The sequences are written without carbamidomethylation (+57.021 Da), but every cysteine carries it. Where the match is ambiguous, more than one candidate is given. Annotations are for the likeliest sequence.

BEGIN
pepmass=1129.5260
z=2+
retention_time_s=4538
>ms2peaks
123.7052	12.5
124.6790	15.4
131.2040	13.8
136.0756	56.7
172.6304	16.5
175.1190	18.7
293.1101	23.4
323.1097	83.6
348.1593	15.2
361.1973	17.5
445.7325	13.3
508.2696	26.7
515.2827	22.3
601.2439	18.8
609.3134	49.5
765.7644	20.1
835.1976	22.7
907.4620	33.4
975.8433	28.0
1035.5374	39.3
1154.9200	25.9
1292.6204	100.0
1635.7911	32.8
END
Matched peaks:
175.1190 → y1
361.1973 → y2
508.2696 → y3
609.3134 → y4
907.4620 → y7
1035.5374 → y8
1292.6204 → y10
1635.7911 → y13
348.1593 → b3-H2O
136.0756 → Imm-Y
Interpretation: TTYEQDEVEQQNALTFWR
ID confidence: highly likely
PTMs: none
Elemental formula: C99H144N26O35
Calculated monoisotopic mass: 2257.0287 Da
Bonds covered: 8 of 17
Observed mass: 2257.037 Da

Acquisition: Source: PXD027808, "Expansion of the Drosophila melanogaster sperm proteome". Material from Drosophila melanogaster was analysed. Conditions of this sample: strain: w1118; material: sperm from seminal vesicles; time: 7 days old; medium: cornmeal medium. enzyme=trypsin. The experiment used Q Exactive as its mass spectrometer.